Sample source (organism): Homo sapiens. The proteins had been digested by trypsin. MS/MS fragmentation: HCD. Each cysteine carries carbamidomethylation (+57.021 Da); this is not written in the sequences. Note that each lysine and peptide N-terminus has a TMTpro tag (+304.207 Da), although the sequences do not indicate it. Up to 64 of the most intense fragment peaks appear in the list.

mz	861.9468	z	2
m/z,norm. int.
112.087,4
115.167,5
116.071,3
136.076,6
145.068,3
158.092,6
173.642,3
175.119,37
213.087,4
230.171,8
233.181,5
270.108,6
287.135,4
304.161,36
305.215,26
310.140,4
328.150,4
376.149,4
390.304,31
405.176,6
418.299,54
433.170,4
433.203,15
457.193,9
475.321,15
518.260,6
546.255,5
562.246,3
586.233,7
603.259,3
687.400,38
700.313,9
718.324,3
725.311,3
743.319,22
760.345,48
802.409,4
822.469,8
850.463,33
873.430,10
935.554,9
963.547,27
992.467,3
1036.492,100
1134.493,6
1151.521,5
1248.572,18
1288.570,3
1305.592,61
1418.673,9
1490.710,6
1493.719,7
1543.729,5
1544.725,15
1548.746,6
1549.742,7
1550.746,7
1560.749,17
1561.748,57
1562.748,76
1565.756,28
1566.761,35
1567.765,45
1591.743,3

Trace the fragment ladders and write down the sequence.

The precursor m/z of 861.9468 at charge 2+ translates to a neutral mass of 1721.879 Da.

From the C-terminus, the y series, with water plus one proton (19.018) as its origin:
y1 175.119: +156.101 = R
y2 304.161: +129.042 = E
y3 433.203: +129.042 = E
y4 562.246: +129.043 = E
y6 760.345: +198.099 = a mass that would fit P + T
y7 873.430: +113.085 = L/I
y8 1036.492: +163.062 = Y
y9 1151.521: +115.029 = D
y10 1248.572: +97.051 = P
y11 1305.592: +57.020 = G
Final y -> MH+: 417.29 = L/I with the terminal +304.21

The b-ion series, read from the N-terminus, with a start of 1.007 (one proton):
b1 418.299: +417.292 = L/I with the terminal +304.21
b2 475.321: +57.022 = G
b4 687.400: +212.079 = a mass that would fit D + P
b5 850.463: +163.063 = Y
b6 963.547: +113.084 = L/I

Sequence with mass gaps: LGPDYL[198.099 Da]EEER. I and L are not distinguished.

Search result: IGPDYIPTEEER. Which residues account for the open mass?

198.099 = PT (calculated 198.100)
Whole peptide: calculated 1721.880 Da, measured 1721.879.

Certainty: near certain, 99%
Assigned peaks:
* 112.087 = R-NH3 immonium
* 136.076 = Y immonium
* 158.092 = y1-NH3
* 175.119 = y1
* 213.087 = int PD
* 270.108 = int GPD
* 287.135 = y2-NH3
* 304.161 = y2
* 305.215 = tag ion
* 310.140 = int PTE-H2O
* 328.150 = int PTE
* 376.149 = int PDY
* 390.304 = a1
* 418.299 = b1
* 433.170 = int GPDY
* 433.203 = y3
* 457.193 = int PTEE
* 475.321 = b2
* 562.246 = y4
* 586.233 = int PTEEE
* 687.400 = b4
* 743.319 = y6-NH3
* 760.345 = y6
* 822.469 = a5
* 850.463 = b5
* 873.430 = y7
* 935.554 = a6
* 963.547 = b6
* 1036.492 = y8
* 1134.493 = y9-NH3
* 1151.521 = y9
* 1248.572 = y10
* 1288.570 = y11-NH3
* 1305.592 = y11